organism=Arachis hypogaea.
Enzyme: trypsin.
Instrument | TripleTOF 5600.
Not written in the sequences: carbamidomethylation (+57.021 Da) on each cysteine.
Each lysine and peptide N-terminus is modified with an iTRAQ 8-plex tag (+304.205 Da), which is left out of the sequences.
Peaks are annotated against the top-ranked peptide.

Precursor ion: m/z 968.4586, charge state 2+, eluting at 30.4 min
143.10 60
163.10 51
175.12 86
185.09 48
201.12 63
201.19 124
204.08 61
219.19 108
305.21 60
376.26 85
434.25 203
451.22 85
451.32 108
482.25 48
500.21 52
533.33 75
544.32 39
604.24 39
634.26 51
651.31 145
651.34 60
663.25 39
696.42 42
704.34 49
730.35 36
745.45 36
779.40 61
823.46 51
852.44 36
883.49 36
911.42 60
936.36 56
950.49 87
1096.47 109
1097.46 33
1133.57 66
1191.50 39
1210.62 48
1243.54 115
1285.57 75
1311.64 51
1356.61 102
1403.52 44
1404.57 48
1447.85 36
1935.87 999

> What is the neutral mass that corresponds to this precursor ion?
That works out to 1934.903 Da: (m/z − 1.00728) × 2.

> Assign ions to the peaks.
y1 at 175.12 | y3 at 451.22 | y5 at 651.31 | y9 at 1096.47 | y10 at 1243.54 | b1 at 434.25 | b2 at 533.33 | b8 at 1285.57 | b9 at 1356.61 | parent at 1935.87

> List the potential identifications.
EVCFACVDAEEFR (0.99)

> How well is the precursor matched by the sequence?
The theoretical m/z is 968.4477, which gives an error of +11.2 ppm.

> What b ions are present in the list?
b1, b2, b8 and b9.

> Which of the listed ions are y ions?
y1, y3, y5, y9 and y10.

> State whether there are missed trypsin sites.
Missed sites: 0.